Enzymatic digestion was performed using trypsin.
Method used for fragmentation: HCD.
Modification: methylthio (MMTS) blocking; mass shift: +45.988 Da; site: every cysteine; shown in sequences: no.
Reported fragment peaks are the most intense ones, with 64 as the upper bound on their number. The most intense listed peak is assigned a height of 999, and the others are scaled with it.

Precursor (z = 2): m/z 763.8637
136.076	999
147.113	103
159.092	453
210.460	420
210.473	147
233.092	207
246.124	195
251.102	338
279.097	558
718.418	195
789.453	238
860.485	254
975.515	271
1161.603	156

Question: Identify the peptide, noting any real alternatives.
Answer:
1. YDSWDAAMVDLLK [very high]

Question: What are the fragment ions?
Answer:
mz,ion
147.113,y1
718.418,y6
789.453,y7
860.485,y8
975.515,y9
1161.603,y10
279.097,b2
251.102,a2
136.076,imm. Y
159.092,imm. W

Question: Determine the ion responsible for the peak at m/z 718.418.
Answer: m/z 718.418, ion y6, the last 6 residues (MVDLLK), charge 1+.